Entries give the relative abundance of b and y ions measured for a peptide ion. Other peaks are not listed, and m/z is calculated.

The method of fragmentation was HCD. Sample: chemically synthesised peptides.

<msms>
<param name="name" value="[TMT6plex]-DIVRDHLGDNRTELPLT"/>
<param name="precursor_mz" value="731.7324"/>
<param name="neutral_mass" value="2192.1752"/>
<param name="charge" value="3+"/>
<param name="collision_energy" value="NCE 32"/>
<ms2>
  <ion mz="120.066" intensity="8" label="y1"/>
  <ion mz="233.150" intensity="3" label="y2"/>
  <ion mz="330.202" intensity="26" label="y3"/>
  <ion mz="345.197" intensity="16" label="b1"/>
  <ion mz="357.229" intensity="12" label="b4++"/>
  <ion mz="414.742" intensity="83" label="b5++"/>
  <ion mz="415.243" intensity="23" label="y7++"/>
  <ion mz="443.286" intensity="3" label="y4"/>
  <ion mz="458.281" intensity="4" label="b2"/>
  <ion mz="483.272" intensity="10" label="b6++"/>
  <ion mz="539.814" intensity="5" label="b7++"/>
  <ion mz="557.350" intensity="3" label="b3"/>
  <ion mz="568.325" intensity="5" label="b8++"/>
  <ion mz="625.838" intensity="100" label="b9++"/>
  <ion mz="682.860" intensity="2" label="b10++"/>
  <ion mz="760.910" intensity="3" label="b11++"/>
  <ion mz="811.434" intensity="5" label="b12++"/>
  <ion mz="828.478" intensity="3" label="b5"/>
  <ion mz="829.478" intensity="2" label="y7"/>
  <ion mz="868.458" intensity="5" label="y15++"/>
  <ion mz="875.955" intensity="8" label="b13++"/>
  <ion mz="925.000" intensity="10" label="y16++"/>
  <ion mz="932.497" intensity="5" label="b14++"/>
  <ion mz="943.521" intensity="23" label="y8"/>
  <ion mz="1037.566" intensity="3" label="b16++"/>
  <ion mz="1115.569" intensity="4" label="y10"/>
  <ion mz="1228.653" intensity="3" label="y11"/>
  <ion mz="1365.712" intensity="6" label="y12"/>
</ms2>
</msms>

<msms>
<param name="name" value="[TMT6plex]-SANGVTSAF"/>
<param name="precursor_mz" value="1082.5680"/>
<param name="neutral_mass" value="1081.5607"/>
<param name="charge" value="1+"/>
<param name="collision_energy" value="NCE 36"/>
<ms2>
  <ion mz="166.086" intensity="2" label="y1"/>
  <ion mz="237.123" intensity="2" label="y2"/>
  <ion mz="317.202" intensity="39" label="b1"/>
  <ion mz="388.239" intensity="34" label="b2"/>
  <ion mz="502.282" intensity="50" label="b3"/>
  <ion mz="559.304" intensity="100" label="b4"/>
  <ion mz="658.372" intensity="49" label="b5"/>
  <ion mz="759.420" intensity="27" label="b6"/>
  <ion mz="846.452" intensity="19" label="b7"/>
  <ion mz="917.489" intensity="6" label="b8"/>
</ms2>
</msms>

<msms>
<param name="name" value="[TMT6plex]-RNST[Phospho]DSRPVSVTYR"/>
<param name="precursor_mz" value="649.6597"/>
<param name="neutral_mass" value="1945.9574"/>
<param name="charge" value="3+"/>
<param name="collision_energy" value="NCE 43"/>
<ms2>
  <ion mz="175.119" intensity="39" label="y1"/>
  <ion mz="338.182" intensity="3" label="y2"/>
  <ion mz="386.271" intensity="8" label="b1"/>
  <ion mz="411.229" intensity="4" label="y7++"/>
  <ion mz="439.230" intensity="3" label="y3"/>
  <ion mz="489.280" intensity="4" label="y8++"/>
  <ion mz="500.314" intensity="4" label="b2"/>
  <ion mz="532.796" intensity="100" label="y9++"/>
  <ion mz="538.298" intensity="6" label="y4"/>
  <ion mz="590.309" intensity="6" label="y10++"/>
  <ion mz="625.330" intensity="23" label="y5"/>
  <ion mz="724.399" intensity="8" label="y6"/>
  <ion mz="821.452" intensity="60" label="y7"/>
</ms2>
</msms>

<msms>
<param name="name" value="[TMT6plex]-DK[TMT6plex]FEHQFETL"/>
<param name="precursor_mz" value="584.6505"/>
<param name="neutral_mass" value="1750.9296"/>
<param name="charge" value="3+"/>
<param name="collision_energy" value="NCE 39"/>
<ms2>
  <ion mz="132.102" intensity="7" label="y1"/>
  <ion mz="233.150" intensity="12" label="y2"/>
  <ion mz="345.197" intensity="13" label="b1"/>
  <ion mz="351.731" intensity="4" label="b2++"/>
  <ion mz="425.265" intensity="10" label="b3++"/>
  <ion mz="489.787" intensity="100" label="b4++"/>
  <ion mz="558.316" intensity="94" label="b5++"/>
  <ion mz="622.345" intensity="24" label="b6++"/>
  <ion mz="695.880" intensity="3" label="b7++"/>
  <ion mz="702.455" intensity="1" label="b2"/>
  <ion mz="760.401" intensity="2" label="b8++"/>
  <ion mz="849.523" intensity="1" label="b3"/>
  <ion mz="978.566" intensity="6" label="b4"/>
  <ion mz="1115.625" intensity="1" label="b5"/>
</ms2>
</msms>

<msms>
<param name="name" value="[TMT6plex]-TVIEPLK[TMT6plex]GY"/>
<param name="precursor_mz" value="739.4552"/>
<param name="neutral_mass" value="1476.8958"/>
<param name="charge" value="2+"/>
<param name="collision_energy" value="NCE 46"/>
<ms2>
  <ion mz="331.218" intensity="93" label="b1"/>
  <ion mz="430.286" intensity="100" label="b2"/>
  <ion mz="543.370" intensity="51" label="b3"/>
  <ion mz="596.361" intensity="32" label="y3"/>
  <ion mz="672.413" intensity="47" label="b4"/>
  <ion mz="709.445" intensity="6" label="y4"/>
  <ion mz="769.466" intensity="9" label="b5"/>
  <ion mz="806.497" intensity="42" label="y5"/>
  <ion mz="882.550" intensity="4" label="b6"/>
  <ion mz="935.540" intensity="8" label="y6"/>
  <ion mz="1048.624" intensity="4" label="y7"/>
  <ion mz="1147.692" intensity="2" label="y8"/>
</ms2>
</msms>

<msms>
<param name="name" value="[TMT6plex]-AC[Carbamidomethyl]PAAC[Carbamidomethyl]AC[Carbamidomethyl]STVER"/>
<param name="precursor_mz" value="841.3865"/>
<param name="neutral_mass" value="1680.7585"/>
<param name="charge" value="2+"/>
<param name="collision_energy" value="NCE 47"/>
<ms2>
  <ion mz="175.119" intensity="99" label="y1"/>
  <ion mz="301.207" intensity="100" label="b1"/>
  <ion mz="304.162" intensity="10" label="y2"/>
  <ion mz="376.174" intensity="2" label="y6++"/>
  <ion mz="403.230" intensity="11" label="y3"/>
  <ion mz="461.238" intensity="95" label="b2"/>
  <ion mz="504.278" intensity="9" label="y4"/>
  <ion mz="558.291" intensity="7" label="b3"/>
  <ion mz="591.310" intensity="10" label="y5"/>
  <ion mz="629.328" intensity="42" label="b4"/>
  <ion mz="700.365" intensity="41" label="b5"/>
  <ion mz="751.340" intensity="5" label="y6"/>
  <ion mz="822.377" intensity="8" label="y7"/>
  <ion mz="860.396" intensity="18" label="b6"/>
  <ion mz="931.433" intensity="8" label="b7"/>
  <ion mz="982.408" intensity="5" label="y8"/>
  <ion mz="1053.445" intensity="4" label="y9"/>
  <ion mz="1091.463" intensity="3" label="b8"/>
  <ion mz="1124.482" intensity="4" label="y10"/>
  <ion mz="1178.495" intensity="2" label="b9"/>
  <ion mz="1221.535" intensity="9" label="y11"/>
  <ion mz="1381.566" intensity="3" label="y12"/>
</ms2>
</msms>

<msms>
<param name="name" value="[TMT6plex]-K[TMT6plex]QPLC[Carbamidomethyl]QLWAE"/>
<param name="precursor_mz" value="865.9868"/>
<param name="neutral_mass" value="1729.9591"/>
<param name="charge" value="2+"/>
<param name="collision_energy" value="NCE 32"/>
<ms2>
  <ion mz="219.098" intensity="2" label="y2"/>
  <ion mz="405.177" intensity="3" label="y3"/>
  <ion mz="543.331" intensity="18" label="b5++"/>
  <ion mz="587.428" intensity="9" label="b1"/>
  <ion mz="607.360" intensity="95" label="b6++"/>
  <ion mz="663.902" intensity="100" label="b7++"/>
  <ion mz="715.487" intensity="12" label="b2"/>
  <ion mz="756.942" intensity="25" label="b8++"/>
  <ion mz="792.460" intensity="18" label="b9++"/>
  <ion mz="925.624" intensity="5" label="b4"/>
  <ion mz="1016.487" intensity="1" label="y8"/>
  <ion mz="1085.654" intensity="4" label="b5"/>
  <ion mz="1213.713" intensity="6" label="b6"/>
  <ion mz="1326.797" intensity="5" label="b7"/>
</ms2>
</msms>